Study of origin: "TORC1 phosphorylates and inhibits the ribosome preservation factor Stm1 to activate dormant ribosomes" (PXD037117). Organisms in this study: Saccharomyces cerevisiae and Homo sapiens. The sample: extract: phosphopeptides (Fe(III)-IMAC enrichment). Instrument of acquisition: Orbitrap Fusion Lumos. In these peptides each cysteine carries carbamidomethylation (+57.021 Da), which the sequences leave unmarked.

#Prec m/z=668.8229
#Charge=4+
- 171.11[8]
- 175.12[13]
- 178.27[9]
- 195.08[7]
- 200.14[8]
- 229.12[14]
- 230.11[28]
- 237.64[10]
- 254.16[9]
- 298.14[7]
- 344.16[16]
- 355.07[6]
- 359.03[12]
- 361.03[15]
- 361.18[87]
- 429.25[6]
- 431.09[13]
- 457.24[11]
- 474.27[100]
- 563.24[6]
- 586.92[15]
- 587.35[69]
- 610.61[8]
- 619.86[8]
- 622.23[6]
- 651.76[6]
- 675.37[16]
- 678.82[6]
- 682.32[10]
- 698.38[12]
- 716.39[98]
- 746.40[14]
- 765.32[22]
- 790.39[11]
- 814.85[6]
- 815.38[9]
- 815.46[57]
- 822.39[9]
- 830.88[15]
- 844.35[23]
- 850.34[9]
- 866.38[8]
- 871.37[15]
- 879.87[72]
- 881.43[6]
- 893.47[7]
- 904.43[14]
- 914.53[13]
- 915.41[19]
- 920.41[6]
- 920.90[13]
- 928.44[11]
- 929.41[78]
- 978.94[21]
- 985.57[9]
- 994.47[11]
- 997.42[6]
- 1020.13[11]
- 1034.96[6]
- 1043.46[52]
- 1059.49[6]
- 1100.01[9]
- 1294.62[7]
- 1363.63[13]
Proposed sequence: TQNIVTDNRHDS[Phospho]PEAVVEIIGER [0.50]; else TQNIVT[Phospho]DNRHDSPEAVVEIIGER [0.50]
The site of the modification is ambiguous.
Measured neutral mass: 2671.262 Da
Peak identities (top candidate): internal AV at 171.11; y1 at 175.12; internal VE at 229.12; b2 at 230.11; y4(2+) at 237.64; internal PEA at 298.14; b3 at 344.16; y3 at 361.18; a4 at 429.25; b4 at 457.24; y4 at 474.27; b14(3+) at 563.24; b15(3+) at 586.92; y5 at 587.35; b12-98(2+) at 682.32; y6-18 at 698.38; y6 at 716.39; y7 at 815.46; b15-98(2+) at 830.88; b14(2+) at 844.35; b15(2+) at 879.87; y8 at 914.53; b16-18(2+) at 920.41; b16-17(2+) at 920.90; b16(2+) at 929.41; b17(2+) at 978.94; y9 at 985.57; b18-98(2+) at 994.47; b18-17(2+) at 1034.96; b18(2+) at 1043.46; b19(2+) at 1100.01; b11 at 1294.62; b12-98 at 1363.63